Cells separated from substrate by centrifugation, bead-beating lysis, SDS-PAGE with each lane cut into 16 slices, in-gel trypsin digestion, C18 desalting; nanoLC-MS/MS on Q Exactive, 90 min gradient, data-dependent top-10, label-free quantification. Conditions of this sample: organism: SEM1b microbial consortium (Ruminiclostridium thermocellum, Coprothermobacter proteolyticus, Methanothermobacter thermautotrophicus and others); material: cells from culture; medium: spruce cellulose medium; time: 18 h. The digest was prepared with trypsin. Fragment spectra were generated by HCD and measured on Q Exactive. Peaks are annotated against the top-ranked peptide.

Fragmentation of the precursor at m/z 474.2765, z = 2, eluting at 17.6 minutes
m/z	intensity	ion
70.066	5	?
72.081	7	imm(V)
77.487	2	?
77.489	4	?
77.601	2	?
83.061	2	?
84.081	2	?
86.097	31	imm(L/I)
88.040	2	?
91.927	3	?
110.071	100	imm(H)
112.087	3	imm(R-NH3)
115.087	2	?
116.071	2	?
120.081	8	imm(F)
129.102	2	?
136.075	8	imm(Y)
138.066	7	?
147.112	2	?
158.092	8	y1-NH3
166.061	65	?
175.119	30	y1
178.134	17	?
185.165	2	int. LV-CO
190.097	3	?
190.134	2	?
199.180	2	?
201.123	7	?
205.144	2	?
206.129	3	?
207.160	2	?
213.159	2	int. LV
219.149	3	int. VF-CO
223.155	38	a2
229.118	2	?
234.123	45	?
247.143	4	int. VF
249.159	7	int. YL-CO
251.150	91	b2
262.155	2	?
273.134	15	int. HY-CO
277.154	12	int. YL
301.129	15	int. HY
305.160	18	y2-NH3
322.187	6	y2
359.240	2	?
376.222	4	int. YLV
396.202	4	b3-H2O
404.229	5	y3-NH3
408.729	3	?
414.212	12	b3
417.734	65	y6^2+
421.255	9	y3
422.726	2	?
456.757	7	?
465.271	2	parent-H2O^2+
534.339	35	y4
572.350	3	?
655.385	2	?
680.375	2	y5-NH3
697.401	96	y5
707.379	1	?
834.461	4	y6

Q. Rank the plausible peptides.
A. LHYLVFR (99%)

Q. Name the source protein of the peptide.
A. IMP dehydrogenase (Cthe_0681, A3DD87, Acetivibrio thermocellus), residues 206 to 212 (shared; other genes: 1).

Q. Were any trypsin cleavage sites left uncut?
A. None were missed.